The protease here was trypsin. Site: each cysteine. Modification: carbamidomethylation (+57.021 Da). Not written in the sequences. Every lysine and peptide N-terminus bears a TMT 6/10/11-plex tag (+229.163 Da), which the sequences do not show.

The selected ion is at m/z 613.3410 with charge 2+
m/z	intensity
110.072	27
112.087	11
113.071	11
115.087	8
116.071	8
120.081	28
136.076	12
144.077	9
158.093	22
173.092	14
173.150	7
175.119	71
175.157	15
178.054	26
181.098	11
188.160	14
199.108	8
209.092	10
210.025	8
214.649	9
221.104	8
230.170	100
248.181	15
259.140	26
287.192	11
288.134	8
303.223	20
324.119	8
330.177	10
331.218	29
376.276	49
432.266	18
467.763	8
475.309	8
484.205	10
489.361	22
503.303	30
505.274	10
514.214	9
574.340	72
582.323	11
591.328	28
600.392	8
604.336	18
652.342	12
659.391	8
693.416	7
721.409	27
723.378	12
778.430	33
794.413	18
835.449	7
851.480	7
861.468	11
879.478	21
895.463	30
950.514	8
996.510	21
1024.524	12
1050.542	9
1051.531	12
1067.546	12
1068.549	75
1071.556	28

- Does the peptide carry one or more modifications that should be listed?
  None to report.

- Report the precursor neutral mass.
  In daltons, 1224.667, from (m/z − 1.00728) × 2.

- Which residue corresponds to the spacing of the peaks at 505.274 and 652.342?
  Taking the difference yields 147.068, in agreement with phenylalanine (F), residue mass 147.068.

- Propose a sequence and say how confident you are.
  TTAAFGTATR
Est. probability: 0.99
Next best: none

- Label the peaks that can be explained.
  175.119 y1; 505.274 y5; 652.342 y6; 723.378 y7; 794.413 y8; 895.463 y9; 331.218 b1; 432.266 b2; 503.303 b3; 574.340 b4; 721.409 b5; 778.430 b6; 879.478 b7; 950.514 b8; 158.093 y1-NH3; 259.140 y2-NH3; 330.177 y3-NH3; 861.468 b7-H2O; 303.223 a1; 475.309 a3; 693.416 a5; 851.480 a7; 604.336 prec-H2O(2+); 173.092 int. TA; 112.087 imm R-NH3; 120.081 imm F; 230.170 tag ion

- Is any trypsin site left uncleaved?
  No missed sites.

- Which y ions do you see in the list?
  y1, y5, y6, y7, y8 and y9.

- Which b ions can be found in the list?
  b1, b2, b3, b4, b5, b6, b7 and b8.

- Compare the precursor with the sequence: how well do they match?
  The calculated m/z comes out at 613.3405, for an error of +0.7 ppm.